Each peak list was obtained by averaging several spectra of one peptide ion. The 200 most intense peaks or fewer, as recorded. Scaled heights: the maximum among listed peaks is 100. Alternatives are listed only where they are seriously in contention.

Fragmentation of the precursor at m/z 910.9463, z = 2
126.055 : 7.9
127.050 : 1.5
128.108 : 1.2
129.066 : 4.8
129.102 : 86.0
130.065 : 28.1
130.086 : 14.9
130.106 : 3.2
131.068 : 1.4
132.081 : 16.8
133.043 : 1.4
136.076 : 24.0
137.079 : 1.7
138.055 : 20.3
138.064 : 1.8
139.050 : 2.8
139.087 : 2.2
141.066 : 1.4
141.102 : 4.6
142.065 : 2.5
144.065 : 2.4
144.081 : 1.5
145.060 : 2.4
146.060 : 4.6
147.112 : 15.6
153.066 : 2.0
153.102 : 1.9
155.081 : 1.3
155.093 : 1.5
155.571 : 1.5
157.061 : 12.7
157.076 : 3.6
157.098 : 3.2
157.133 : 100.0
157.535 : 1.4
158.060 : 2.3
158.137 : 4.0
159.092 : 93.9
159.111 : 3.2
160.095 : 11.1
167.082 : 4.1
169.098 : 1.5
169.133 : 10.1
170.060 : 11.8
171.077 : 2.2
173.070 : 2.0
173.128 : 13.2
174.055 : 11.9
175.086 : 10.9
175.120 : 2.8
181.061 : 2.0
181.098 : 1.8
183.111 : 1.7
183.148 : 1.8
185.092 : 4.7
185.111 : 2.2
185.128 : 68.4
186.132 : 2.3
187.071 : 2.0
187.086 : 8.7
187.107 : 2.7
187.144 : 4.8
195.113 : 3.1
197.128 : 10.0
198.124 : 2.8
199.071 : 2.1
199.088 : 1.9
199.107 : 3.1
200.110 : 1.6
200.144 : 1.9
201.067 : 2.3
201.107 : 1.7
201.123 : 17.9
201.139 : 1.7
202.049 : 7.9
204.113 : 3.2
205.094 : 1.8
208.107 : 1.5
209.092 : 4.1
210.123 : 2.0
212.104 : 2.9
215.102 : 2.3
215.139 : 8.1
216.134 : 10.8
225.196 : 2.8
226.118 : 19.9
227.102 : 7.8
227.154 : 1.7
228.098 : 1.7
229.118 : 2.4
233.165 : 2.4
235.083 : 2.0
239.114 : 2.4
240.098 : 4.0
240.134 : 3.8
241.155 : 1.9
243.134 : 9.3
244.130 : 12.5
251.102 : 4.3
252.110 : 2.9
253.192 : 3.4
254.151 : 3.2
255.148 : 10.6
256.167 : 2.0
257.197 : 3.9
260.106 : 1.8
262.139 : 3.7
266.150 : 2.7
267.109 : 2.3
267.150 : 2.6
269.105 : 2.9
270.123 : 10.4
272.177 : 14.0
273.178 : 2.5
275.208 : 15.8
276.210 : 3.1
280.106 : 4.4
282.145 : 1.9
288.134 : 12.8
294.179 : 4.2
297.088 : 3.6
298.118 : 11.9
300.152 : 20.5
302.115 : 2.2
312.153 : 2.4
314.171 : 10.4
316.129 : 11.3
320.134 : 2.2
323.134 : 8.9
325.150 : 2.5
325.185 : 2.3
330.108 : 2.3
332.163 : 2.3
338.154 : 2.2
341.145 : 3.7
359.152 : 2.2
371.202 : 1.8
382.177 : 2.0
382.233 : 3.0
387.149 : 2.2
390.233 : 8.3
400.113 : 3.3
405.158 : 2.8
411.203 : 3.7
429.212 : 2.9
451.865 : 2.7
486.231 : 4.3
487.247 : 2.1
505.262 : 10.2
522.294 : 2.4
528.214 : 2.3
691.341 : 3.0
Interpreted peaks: a2 at 157.133 | W immonium at 159.092 | y1-18 at 129.102 | b2 at 185.128 | int(LAD) at 300.152 | y2 at 275.208 | y1 at 147.112 | y1-17 at 130.086 | W immonium iso1 at 160.095 | b3 at 314.171 | y4 at 505.262 | y3 at 390.233 | a2 iso1 at 158.137 | y2-18 at 257.197 | y1-18 iso1 at 130.106 | y2 iso1 at 276.210 | y5 at 691.341 | b2 iso1 at 186.132 | int(DDK) at 359.152 | y4-18 at 487.247
Ranking:
- ALEW[Oxidation]LADIW[Oxidation]WDDKK | leaning
- ALEW[Oxidation]LADIWW[Oxidation]DDKK | doubtful
- ALEWLADIW[Oxidation]W[Oxidation]DDKK | doubtful
The fragments leave the site open.

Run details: Fragmentation method: HCD.